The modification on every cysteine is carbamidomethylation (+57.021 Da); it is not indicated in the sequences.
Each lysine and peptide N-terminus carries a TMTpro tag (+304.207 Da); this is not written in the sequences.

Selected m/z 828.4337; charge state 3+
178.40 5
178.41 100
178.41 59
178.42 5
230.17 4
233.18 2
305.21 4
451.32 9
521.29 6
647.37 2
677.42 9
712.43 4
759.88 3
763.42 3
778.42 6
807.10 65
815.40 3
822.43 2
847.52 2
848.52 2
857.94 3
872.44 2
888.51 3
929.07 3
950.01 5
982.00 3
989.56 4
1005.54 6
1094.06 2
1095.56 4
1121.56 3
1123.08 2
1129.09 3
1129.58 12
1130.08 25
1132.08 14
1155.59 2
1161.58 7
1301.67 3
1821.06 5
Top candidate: TDIELEIYGM[Oxidation]EGIPEK + a sodium ion in place of a proton (+21.982 Da) (site open) (40%)
Identified fragments:
  305.21 intact tag
  451.32 y1
  521.29 b2
  677.42 y3
  763.42 b4
  807.10 parent-CH4SO(3+)
  822.43 parent-H2O(3+)
  847.52 y5
  848.52 y5 isotope
  950.01 y14-CH4SO(2+)
  982.00 y14(2+)
  1005.54 b6
  1301.67 y9-CH4SO

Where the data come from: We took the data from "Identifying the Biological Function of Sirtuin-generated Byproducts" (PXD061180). The sample originates from Homo sapiens. Experimental condition: strain: HCT116; material: cell lysate; extract: soluble fraction after 48-58 °C heat gradient; multiplexed treatments: water control, O-acetyl-ADP-ribose, ADP-ribose, nicotinamide, NAD, AMP (1 mM each). Digestion was done with trypsin. Instrument and fragmentation method: Orbitrap Fusion Lumos, HCD.